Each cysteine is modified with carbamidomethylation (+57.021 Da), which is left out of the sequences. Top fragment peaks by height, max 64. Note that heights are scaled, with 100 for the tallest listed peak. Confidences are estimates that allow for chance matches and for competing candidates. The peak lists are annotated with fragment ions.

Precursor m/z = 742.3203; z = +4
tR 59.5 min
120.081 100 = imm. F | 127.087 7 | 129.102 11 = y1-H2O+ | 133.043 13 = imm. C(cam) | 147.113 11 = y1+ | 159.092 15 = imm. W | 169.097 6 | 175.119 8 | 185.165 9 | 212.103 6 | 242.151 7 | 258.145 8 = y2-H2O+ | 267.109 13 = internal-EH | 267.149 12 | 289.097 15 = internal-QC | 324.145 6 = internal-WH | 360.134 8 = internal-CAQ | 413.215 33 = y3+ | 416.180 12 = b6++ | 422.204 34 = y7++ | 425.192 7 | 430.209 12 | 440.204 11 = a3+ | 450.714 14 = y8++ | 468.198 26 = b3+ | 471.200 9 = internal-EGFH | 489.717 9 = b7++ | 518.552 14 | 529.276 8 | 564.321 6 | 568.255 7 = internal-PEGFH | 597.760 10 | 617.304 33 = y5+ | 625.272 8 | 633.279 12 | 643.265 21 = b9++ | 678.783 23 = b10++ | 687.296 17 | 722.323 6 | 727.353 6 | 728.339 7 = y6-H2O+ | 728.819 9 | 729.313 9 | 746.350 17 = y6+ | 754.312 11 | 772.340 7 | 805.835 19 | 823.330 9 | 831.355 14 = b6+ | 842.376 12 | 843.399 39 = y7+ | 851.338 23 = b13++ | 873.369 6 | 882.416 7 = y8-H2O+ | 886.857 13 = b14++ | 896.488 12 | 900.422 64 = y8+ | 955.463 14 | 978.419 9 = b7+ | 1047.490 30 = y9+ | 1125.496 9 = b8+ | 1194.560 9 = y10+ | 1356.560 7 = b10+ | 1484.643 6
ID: [Carbamyl]-TWHPEHFFCAQCGAFFGPEGFHEK
Estimated confidence: 0.99
Formula: C137H176N36O36S2 | Monoisotopic mass: 2965.2489 Da | Protein match: Paxillin (PXN, P49023) | Position in protein: 435-458 | Measured neutral mass: 2965.252 Da | Residues the ladder does not order: T1-H3, P4-H6, Q11-G13, G20-F21, H22-E23

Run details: The specimen is from Homo sapiens. Sample conditions: clinical group: histologically normal; time: adult; material: monocytes; extract: basic reversed-phase peptide fractionation; method: basic reversed-phase fractionation, LTQ Orbitrap Elite; fraction: 02. Peptides were generated by digestion with trypsin. Fragmented using HCD.